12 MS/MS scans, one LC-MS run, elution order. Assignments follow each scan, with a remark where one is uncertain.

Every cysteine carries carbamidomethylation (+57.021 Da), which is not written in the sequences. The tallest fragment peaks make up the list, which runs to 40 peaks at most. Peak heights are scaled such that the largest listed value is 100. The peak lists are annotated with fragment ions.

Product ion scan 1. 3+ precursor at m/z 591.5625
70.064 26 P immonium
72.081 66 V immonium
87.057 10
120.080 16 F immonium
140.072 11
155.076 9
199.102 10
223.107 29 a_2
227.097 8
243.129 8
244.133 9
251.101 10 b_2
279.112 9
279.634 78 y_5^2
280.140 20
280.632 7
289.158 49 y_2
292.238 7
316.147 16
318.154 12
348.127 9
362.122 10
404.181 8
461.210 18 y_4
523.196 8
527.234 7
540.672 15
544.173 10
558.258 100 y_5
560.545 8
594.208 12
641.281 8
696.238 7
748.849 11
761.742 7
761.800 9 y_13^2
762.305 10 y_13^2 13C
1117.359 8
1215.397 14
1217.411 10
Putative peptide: SYFEMM(ox)DSSVPGDNR and a sodium ion in place of a proton (+21.982 Da), position not fixed by the fragments [long shot, 20%] or SYFEM(ox)MDSSVPGDNR, carrying a sodium ion in place of a proton (+21.982 Da) at an undetermined site [long shot, 20%]
The site of the modification is ambiguous.

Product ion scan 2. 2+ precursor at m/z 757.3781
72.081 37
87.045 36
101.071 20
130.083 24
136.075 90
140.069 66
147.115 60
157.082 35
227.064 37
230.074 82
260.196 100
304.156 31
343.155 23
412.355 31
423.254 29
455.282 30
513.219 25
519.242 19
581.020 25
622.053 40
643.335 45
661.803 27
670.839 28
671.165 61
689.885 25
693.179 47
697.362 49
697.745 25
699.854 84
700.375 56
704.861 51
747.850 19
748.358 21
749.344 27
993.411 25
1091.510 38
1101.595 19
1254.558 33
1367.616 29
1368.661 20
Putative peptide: unassigned

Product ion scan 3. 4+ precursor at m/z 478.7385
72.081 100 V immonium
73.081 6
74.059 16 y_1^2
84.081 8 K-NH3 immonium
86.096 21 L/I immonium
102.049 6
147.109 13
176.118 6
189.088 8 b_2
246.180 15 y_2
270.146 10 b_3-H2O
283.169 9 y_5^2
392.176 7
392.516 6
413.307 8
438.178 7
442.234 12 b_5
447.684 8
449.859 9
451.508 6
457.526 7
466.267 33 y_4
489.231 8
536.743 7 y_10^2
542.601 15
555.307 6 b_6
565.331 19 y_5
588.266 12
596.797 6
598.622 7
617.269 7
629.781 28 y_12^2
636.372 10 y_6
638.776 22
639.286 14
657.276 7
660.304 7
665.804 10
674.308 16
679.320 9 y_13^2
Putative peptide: TSVPGIVGEPAETAVGYVK and a calcium ion in place of two protons (+37.947 Da), position not fixed by the fragments [very likely, 90%]

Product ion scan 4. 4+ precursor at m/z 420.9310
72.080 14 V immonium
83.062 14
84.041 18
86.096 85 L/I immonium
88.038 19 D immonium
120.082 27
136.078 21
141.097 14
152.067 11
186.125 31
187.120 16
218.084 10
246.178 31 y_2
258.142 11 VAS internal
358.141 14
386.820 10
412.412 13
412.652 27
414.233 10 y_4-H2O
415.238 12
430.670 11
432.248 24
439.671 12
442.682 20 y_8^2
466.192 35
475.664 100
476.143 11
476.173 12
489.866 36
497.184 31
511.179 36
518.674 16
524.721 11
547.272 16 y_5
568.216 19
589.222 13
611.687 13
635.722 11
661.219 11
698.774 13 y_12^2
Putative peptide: NVASDFYDALDGEVK and a calcium ion in place of two protons (+37.947 Da), position not fixed by the fragments [long shot, 35%]

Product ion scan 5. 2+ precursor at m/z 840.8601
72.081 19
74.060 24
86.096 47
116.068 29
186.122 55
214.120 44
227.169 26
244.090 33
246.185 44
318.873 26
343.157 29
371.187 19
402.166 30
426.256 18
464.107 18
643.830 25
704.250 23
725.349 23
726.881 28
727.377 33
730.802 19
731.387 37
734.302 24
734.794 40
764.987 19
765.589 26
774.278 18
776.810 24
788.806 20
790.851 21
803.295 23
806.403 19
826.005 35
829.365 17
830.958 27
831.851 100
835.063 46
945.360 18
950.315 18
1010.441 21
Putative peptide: unknown

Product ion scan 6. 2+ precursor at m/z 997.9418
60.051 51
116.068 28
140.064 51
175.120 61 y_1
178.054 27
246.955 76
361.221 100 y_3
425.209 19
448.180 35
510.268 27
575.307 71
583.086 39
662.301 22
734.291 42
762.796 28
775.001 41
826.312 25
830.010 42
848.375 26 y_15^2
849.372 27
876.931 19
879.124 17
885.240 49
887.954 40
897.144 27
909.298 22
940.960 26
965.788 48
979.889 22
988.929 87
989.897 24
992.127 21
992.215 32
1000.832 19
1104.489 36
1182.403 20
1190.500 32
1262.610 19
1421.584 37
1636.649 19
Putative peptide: AVEPLADVLEDDDVDSVR + a calcium ion in place of two protons (+37.947 Da) (site open) [toss-up, 40%]

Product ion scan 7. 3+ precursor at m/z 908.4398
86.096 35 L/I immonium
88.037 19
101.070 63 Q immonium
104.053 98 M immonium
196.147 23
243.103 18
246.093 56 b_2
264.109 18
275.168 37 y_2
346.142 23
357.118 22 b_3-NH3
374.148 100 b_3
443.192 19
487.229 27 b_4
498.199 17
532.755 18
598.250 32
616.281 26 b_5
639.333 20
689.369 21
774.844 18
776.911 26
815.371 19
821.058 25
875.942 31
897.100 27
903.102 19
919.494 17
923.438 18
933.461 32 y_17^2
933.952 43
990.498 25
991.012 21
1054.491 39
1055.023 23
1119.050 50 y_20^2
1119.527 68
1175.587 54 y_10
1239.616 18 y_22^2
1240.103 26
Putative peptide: MNQIEELDAQIAGLQETQDSLVQK, carrying a sodium ion in place of a proton (+21.982 Da) at an undetermined site [toss-up, 40%]

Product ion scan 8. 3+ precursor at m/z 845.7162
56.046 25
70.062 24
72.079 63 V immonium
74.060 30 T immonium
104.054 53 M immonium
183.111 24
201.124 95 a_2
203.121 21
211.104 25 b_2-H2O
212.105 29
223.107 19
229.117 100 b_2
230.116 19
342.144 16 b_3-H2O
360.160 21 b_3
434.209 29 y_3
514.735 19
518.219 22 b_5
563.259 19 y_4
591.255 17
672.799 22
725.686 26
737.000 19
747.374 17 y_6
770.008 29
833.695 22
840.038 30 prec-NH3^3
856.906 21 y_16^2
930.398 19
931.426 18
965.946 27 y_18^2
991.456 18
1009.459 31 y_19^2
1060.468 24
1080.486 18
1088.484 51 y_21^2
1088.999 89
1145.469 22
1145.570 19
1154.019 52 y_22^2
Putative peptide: EVMGTSAFAAATGQTVEDALEMQR + a sodium ion in place of a proton (+21.982 Da) (site open) [toss-up, 40%]

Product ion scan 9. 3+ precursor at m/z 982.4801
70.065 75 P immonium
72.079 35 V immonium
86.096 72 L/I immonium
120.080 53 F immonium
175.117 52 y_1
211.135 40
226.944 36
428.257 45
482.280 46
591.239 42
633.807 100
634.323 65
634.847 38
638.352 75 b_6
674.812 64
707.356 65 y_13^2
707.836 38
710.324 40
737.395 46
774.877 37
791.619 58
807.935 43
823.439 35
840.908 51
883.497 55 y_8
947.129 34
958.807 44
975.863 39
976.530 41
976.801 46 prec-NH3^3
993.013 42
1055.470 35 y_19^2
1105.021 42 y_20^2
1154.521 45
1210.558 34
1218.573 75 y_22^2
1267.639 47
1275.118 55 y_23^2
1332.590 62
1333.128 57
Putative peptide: APIDIQVVEGMDEIFPGNDPELQGALR + a sodium ion in place of a proton (+21.982 Da) (site open) [toss-up, 40%]

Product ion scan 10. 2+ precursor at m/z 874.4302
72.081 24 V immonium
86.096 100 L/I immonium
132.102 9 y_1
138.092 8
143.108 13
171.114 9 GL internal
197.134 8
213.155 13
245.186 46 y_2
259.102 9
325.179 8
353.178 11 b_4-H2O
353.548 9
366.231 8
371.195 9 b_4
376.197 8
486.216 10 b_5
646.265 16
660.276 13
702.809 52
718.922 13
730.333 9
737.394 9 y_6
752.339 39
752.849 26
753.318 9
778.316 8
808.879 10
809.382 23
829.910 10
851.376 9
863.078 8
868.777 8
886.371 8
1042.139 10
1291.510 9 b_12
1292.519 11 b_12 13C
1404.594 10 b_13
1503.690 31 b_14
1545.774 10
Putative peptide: EAGLDPDAIEEELVIL, carrying a sodium ion in place of a proton (+21.982 Da) at an undetermined site [toss-up, 40%]

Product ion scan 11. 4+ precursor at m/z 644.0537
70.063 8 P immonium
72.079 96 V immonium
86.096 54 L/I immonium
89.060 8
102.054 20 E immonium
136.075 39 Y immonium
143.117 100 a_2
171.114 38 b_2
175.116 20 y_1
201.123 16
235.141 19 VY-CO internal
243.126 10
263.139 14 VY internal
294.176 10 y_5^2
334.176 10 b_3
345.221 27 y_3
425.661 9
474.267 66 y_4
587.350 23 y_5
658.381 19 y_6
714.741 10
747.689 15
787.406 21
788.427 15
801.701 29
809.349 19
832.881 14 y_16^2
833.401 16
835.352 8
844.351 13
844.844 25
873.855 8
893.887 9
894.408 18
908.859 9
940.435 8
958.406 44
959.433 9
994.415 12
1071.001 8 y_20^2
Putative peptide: AVYVDFDVPADLADSAVEALEVAR, carrying a calcium ion in place of two protons (+37.947 Da) at an undetermined site [toss-up, 40%]

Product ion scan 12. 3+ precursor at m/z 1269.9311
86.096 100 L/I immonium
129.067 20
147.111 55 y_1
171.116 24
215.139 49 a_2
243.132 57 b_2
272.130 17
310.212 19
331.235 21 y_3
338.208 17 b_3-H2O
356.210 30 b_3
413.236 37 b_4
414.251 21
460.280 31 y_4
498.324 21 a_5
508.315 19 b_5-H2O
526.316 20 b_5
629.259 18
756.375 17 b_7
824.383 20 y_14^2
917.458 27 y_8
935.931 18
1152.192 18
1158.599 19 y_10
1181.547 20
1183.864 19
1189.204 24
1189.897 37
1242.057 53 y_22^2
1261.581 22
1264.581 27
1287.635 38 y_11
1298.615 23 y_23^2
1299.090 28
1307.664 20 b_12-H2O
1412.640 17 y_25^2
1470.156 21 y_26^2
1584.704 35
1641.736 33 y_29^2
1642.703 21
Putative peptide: ELLGLDDIDDILGQIDEAAEM(ox)NVEQLEQEAEAIK, carrying a sodium ion in place of a proton (+21.982 Da) at an undetermined site [toss-up, 40%]

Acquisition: Taxonomy: Haloferax mediterranei ATCC 33500. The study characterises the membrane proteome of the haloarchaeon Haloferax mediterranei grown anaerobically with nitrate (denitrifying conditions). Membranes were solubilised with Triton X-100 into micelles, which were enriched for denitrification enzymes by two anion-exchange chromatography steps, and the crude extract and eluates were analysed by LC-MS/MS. The sample: strain: R-4 (ATCC 33500); material: membrane fraction (detergent micelles); genotype: wild type; treatment: anaerobic with 50 mM nitrate (denitrifying); time: 6 days anaerobic incubation; medium: 20% salt water with 0.5% yeast extract; extract: Triton X-100 solubilised membrane proteins; method: reversed-phase peptide LC, positive ESI QTOF, Auto MS/MS. The peptides result from digestion with trypsin. Fragmentation mode: CID.